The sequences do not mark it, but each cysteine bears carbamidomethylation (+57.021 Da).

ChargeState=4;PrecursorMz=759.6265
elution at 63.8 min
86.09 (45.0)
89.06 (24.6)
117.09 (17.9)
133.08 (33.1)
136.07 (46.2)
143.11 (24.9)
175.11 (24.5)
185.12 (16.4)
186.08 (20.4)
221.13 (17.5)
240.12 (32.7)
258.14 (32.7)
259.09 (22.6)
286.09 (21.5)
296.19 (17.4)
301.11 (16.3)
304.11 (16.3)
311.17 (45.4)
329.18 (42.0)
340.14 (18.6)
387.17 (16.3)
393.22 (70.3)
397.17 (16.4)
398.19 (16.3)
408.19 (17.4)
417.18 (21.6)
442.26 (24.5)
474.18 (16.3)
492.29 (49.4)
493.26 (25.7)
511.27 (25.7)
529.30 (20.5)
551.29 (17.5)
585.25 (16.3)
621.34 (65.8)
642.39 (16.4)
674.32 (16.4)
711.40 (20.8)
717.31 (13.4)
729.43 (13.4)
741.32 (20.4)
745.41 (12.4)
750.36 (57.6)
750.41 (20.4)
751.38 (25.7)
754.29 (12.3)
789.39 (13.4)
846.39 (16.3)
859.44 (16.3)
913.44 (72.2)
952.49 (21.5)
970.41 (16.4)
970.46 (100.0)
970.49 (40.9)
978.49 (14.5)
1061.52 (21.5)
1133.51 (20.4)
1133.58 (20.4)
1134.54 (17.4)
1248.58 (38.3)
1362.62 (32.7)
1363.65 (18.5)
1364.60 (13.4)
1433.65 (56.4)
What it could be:
- GLSAISLSTDTSALTAIANDYGYEEVFAR (tentative)
- GLSALSLSTDTSALTAIANDYGYEEVFAR (tentative)
Leucine and isoleucine cannot be told apart here.
Neutral mass: 3034.477 Da
Marked peaks, taking the likeliest candidate: 393.22: y3 +FAR, 492.29: y4 +V, 621.34: y5 +E, 311.17: y5 2+, 913.44: y7 +YE, 970.46: y8 +G, 1133.51: y9 +Y, 1362.62: y11 +ND, 1433.65: y12 +A, 717.31: y12 2+, 329.18: b4, 442.26: b5 +I, 529.30: b6 +S, 642.39: b7 +L, 729.43: b8 +S, 1133.58: b12, 711.40: b8-H2O, 259.09: int(EE), 304.11: int(STD), 86.09: imm L/I

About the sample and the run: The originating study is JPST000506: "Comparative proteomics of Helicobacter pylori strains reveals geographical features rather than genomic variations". Experimental condition: organism: Helicobacter pylori. The digestion used trypsin.